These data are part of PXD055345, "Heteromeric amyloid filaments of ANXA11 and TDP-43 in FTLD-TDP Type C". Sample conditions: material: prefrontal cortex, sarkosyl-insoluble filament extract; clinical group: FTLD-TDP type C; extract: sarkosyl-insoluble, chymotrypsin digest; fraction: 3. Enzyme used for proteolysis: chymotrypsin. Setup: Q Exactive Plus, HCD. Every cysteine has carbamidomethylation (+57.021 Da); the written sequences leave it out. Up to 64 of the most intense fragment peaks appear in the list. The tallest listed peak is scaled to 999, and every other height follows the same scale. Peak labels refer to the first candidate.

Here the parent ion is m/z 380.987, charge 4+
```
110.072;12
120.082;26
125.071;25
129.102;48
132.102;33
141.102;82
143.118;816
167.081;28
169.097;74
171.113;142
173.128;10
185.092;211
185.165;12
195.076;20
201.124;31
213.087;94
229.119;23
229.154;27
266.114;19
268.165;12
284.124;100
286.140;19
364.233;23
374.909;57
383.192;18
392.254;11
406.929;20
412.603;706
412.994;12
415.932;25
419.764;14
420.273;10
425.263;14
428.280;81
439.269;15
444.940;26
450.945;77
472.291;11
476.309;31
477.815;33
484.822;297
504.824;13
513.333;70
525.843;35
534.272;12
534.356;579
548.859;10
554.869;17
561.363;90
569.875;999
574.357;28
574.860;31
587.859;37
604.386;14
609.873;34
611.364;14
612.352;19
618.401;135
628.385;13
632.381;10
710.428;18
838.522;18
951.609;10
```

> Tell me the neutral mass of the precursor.
1519.919 Da, obtained as 4 × (m/z − 1.00728).

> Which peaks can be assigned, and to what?
- 132.102: y1
- 141.102: internal PA-CO
- 143.118: a2
- 167.081: internal SP-H2O
- 169.097: internal PA
- 171.113: b2
- 185.092: internal SP
- 201.124: internal LD-CO
- 213.087: internal DP
- 229.119: internal LD
- 229.154: y2
- 268.165: internal PAV
- 284.124: internal DPA
- 286.140: b3
- 364.233: y6++
- 383.192: b4
- 412.603: y11+++
- 419.764: y7-NH3++
- 428.280: y7++
- 450.945: y12+++
- 472.291: y4
- 476.309: y8-NH3++
- 484.822: y8++
- 525.843: y9-NH3++
- 534.356: y9++
- 561.363: y10-NH3++
- 569.875: y10++
- 611.364: y5-NH3
- 618.401: y11++
- 628.385: y5
- 710.428: y6-NH3
- 838.522: y7-NH3
- 951.609: y8-NH3

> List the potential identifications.
GLDPAVIKVRRSPL - 0.99

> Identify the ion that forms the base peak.
It is y10++ at m/z 569.875: the last 10 residues (AVIKVRRSPL), charge 2+.